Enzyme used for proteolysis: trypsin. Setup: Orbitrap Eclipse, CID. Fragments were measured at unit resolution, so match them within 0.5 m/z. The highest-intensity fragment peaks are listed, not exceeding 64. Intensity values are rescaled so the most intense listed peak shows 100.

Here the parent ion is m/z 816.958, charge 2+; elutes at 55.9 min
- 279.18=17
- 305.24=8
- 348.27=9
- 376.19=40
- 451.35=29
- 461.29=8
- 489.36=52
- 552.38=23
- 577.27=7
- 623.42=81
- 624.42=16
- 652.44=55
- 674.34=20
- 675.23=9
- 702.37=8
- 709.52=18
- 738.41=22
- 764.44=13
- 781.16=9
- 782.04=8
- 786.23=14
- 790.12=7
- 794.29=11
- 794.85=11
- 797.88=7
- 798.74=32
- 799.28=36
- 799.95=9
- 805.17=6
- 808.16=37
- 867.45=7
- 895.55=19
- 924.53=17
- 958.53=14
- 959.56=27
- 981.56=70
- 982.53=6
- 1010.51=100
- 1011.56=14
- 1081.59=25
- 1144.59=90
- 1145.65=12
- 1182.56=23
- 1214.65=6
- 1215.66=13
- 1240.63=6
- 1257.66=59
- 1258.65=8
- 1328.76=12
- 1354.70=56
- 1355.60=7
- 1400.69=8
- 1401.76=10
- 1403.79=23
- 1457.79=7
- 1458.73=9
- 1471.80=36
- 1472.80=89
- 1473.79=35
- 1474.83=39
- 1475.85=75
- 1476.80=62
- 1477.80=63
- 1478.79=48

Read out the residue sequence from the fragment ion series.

A neutral mass of 1631.901 Da follows from the precursor at m/z 816.958 with charge 2+.

Reading the y ions from the C-terminus, with water plus a proton (19.018) as the start:
y1 451.35: +432.33 = K(+304.21)
y2 552.38: +101.03 = T
y3 623.42: +71.04 = A
y4 738.41: +114.99 = D
y5 867.45: +129.04 = E
y6 924.53: +57.08 = G
y7 981.56: +57.03 = G
y8 1144.59: +163.03 = Y
y9 1257.66: +113.07 = L/I
Mass difference, last y ion to MH+: 375.25 = A with the terminal +304.21

The b ions, taken from the N-terminus, build up from a proton (1.007):
b1 376.19: +375.18 = A with the terminal +304.21
b2 489.36: +113.17 = L/I
b3 652.44: +163.08 = Y
b4 709.52: +57.08 = G
b(n) 895.55: +186.03 = a gap that fits W, or A + D, or E + G, or S + V (order open)
b(n) 1010.51: +114.96 = D
b(n) 1081.59: +71.08 = A
b(n) 1182.56: +100.97 = T
From the end of the b ladder to the whole peptide (MH+, less water): 432.34 = K(+304.21)

With a calculated mass of 1631.902 Da, [+304.2071]-AIYGGEDATK[+304.2071] is the matched peptide. Telling L from I takes more than these masses.

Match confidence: 99%
Peaks accounted for:
| m/z | ion |
|---|---|
| 451.35 | y(1) |
| 552.38 | y(2) |
| 623.42 | y(3) |
| 738.41 | y(4) |
| 867.45 | y(5) |
| 924.53 | y(6) |
| 981.56 | y(7) |
| 1144.59 | y(8) |
| 1257.66 | y(9) |
| 376.19 | b(1) |
| 489.36 | b(2) |
| 652.44 | b(3) |
| 709.52 | b(4) |
| 895.55 | b(6) |
| 1010.51 | b(7) |
| 1081.59 | b(8) |
| 1182.56 | b(9) |
| 1240.63 | y(9)-NH3 |
| 348.27 | a(1) |
| 461.29 | a(2) |
| 808.16 | precursor-H2O^2+ |
| 1011.56 | b(7) M+1 |
| 1145.65 | y(8) M+1 |
| 1258.65 | y(9) M+1 |